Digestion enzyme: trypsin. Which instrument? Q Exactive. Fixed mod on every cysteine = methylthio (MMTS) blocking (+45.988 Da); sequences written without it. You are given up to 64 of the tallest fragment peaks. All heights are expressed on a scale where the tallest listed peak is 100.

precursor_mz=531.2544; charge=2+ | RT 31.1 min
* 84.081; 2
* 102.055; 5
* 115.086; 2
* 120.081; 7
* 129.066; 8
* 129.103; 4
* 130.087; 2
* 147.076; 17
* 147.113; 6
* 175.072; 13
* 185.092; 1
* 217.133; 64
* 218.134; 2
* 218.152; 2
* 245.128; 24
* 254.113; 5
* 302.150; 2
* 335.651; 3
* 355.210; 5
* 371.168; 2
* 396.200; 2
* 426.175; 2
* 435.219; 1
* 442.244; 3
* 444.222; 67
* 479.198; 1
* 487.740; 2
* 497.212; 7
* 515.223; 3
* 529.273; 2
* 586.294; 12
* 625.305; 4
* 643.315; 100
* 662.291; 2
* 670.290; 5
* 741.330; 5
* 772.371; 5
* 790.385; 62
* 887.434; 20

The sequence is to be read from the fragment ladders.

The precursor ion (m/z 531.2544, charge 2+) has a neutral mass of 1060.494 Da.

From the C-terminus, the y series, with water plus one proton (19.018) as its origin:
y1 147.113: +128.095 = K
y2 218.152: +71.039 = A
y3 355.210: +137.058 = H
y4 442.244: +87.034 = S
y5 529.273: +87.029 = S
y6 586.294: +57.021 = G
y7 643.315: +57.021 = G
y8 790.385: +147.070 = F
y9 887.434: +97.049 = P
From the last y ion to the whole peptide (MH+): 174.07 = a mass that would fit S + S

These steps get as far as <174.07>PFGGSSHAK, leaving the gaps open.

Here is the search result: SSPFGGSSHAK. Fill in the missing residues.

The gap of 174.07 is SS, calculated 174.064.
Calculated mass 1060.494 Da; observed 1060.494 Da.

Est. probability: 99%
Matched peaks:
| m/z | ion |
|---|---|
| 84.081 | imm. K-17 |
| 120.081 | imm. F |
| 129.103 | y1-18 |
| 130.087 | y1-17 |
| 147.076 | a2 |
| 147.113 | y1 |
| 175.072 | b2 |
| 185.092 | int. SP |
| 217.133 | int. PF-28 |
| 218.152 | y2 |
| 245.128 | int. PF |
| 254.113 | b3-18 |
| 302.150 | int. PFG |
| 355.210 | y3 |
| 435.219 | y9-18^2 |
| 442.244 | y4 |
| 444.222 | y9^2 |
| 487.740 | y10^2 |
| 515.223 | b6-18 |
| 529.273 | y5 |
| 586.294 | y6 |
| 625.305 | y7-18 |
| 643.315 | y7 |
| 772.371 | y8-18 |
| 790.385 | y8 |
| 887.434 | y9 |